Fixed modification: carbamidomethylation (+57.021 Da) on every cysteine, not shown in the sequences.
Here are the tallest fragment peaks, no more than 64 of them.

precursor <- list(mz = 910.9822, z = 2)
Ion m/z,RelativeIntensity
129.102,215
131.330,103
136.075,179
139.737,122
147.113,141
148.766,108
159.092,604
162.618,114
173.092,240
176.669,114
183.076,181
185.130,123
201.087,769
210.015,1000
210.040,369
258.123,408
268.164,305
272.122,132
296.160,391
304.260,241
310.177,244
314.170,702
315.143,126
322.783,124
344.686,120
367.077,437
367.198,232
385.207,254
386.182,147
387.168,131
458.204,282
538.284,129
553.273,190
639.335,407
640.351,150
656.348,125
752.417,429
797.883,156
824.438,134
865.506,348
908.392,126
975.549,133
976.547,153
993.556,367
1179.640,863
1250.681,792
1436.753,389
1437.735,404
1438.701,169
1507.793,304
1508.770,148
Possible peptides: {"EAIAWAWQLLTEVYK": 0.99}
Mods: none
Calculated mass: 1819.9509 Da
Error: -0.6 ppm
Matched intensity: 65%
Backbone bonds with an ion: 12 of 14
Precursor neutral mass: 1819.950 Da
Assigned peaks:
- 129.102: y1-H2O
- 136.075: imm Y
- 147.113: y1
- 159.092: imm W
- 173.092: a2
- 183.076: b2-H2O
- 185.130: AI internal
- 201.087: b2
- 258.123: AW internal
- 296.160: b3-H2O
- 310.177: y2
- 314.170: b3
- 315.143: WQ internal
- 367.198: b4-H2O
- 385.207: b4
- 386.182: AWQ internal
- 538.284: y4
- 553.273: b5-H2O
- 639.335: y5
- 752.417: y6
- 865.506: y7
- 975.549: y8-H2O
- 976.547: y8-NH3
- 993.556: y8
- 1179.640: y9
- 1250.681: y10
- 1436.753: y11
- 1507.793: y12

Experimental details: Organism(s): Toxoplasma gondii GT1. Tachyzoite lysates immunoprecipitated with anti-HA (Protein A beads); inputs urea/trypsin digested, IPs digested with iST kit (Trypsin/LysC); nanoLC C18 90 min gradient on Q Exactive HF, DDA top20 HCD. Sample details: material: tachyzoites. Digested with trypsin.